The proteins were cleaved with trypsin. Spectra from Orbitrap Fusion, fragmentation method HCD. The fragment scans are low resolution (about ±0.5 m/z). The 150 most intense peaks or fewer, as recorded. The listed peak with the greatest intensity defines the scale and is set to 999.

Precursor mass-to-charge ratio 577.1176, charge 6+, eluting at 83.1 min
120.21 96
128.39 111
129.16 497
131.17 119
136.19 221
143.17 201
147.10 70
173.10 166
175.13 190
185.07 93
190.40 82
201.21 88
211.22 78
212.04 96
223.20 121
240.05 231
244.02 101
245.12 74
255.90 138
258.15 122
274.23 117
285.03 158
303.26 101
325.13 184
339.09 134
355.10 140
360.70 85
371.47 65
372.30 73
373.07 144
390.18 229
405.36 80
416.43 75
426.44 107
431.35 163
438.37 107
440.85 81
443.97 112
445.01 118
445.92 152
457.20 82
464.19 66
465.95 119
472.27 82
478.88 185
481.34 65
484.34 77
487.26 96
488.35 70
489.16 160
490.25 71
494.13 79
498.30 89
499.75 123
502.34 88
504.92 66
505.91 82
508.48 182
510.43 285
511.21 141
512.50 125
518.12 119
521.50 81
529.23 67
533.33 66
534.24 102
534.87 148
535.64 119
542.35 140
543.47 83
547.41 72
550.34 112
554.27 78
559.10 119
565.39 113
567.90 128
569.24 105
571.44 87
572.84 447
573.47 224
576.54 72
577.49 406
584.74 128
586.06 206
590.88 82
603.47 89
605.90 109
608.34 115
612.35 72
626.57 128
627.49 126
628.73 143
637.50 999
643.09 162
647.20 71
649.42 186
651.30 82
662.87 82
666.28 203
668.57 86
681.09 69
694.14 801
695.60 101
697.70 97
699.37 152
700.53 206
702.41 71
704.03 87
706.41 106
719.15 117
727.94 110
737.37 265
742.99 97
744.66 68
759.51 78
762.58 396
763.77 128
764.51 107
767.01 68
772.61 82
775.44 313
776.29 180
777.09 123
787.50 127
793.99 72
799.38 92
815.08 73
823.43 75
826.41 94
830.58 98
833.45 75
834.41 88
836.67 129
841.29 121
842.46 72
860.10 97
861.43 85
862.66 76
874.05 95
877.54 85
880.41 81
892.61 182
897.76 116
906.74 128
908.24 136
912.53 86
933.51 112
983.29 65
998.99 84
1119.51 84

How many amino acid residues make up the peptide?
Number of residues: 29.

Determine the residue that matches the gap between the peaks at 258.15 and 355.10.
A gap of 96.95 fits proline (P), residue mass 97.05.

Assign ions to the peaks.
136.19 immonium Y, 175.13 y_1, 258.15 b_2, 274.23 y_2, 355.10 b_3, 510.43 y_4, 572.84 y_9(2+), 637.50 y_10(2+), 694.14 y_11(2+), 775.44 y_12(2+), 823.43 b_8-NH3

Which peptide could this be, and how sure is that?
EQPGTDIVLHMKEDADEYLESYRLDHVVR (99%)

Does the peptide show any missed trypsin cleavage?
The sequence shows 2: after K12 and R23.

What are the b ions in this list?
b2 and b3.

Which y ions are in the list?
y1, y2, y4, y9, y10, y11 and y12.

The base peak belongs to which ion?
The peak at m/z 637.50 is y_10(2+): the last 10 residues (ESYRLDHVVR), charge 2+.